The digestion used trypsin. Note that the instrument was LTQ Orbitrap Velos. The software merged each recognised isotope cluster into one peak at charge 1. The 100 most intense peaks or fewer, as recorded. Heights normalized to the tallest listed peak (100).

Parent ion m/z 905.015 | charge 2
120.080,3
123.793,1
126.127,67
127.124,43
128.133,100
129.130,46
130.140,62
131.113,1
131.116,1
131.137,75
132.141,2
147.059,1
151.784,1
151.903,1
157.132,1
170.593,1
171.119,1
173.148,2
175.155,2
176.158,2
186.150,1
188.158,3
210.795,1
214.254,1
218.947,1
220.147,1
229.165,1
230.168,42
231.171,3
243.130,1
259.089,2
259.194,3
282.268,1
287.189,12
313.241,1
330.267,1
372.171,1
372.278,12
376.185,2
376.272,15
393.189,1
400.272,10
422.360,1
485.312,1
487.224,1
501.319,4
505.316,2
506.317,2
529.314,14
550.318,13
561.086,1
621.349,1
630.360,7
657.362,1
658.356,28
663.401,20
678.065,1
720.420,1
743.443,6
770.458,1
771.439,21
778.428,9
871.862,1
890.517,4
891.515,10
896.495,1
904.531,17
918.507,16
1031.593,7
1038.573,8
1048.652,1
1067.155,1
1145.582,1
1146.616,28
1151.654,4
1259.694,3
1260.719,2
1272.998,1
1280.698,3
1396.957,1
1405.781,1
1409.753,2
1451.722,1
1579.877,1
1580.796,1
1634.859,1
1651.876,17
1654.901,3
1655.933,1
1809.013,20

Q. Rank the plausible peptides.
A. [+229.1629]-GIEELFLDLC[+71.0371]K[+229.1629] (0.99)

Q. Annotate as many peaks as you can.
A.
m/z 376.27: y1
m/z 550.32: y2
m/z 663.40: y3
m/z 778.43: y4
m/z 891.52: y5
m/z 1038.57: y6
m/z 1151.65: y7
m/z 1280.70: y8
m/z 1409.75: y9
m/z 287.19: b1
m/z 400.27: b2
m/z 529.31: b3
m/z 658.36: b4
m/z 771.44: b5
m/z 918.51: b6
m/z 1031.59: b7
m/z 1146.62: b8
m/z 1259.69: b9
m/z 259.19: a1
m/z 372.28: a2
m/z 501.32: a3
m/z 630.36: a4
m/z 743.44: a5
m/z 890.52: a6
m/z 896.50: precursor-NH3^2
m/z 1809.01: precursor
m/z 243.13: internal-IE
m/z 259.09: internal-EE
m/z 372.17: internal-IEE
m/z 376.19: internal-FLD
m/z 120.08: immonium F
m/z 230.17: cleaved tag
m/z 126.13: reporter
m/z 127.12: reporter
m/z 128.13: reporter
m/z 129.13: reporter
m/z 130.14: reporter
m/z 131.14: reporter
m/z 132.14: reporter isotope
m/z 231.17: cleaved tag isotope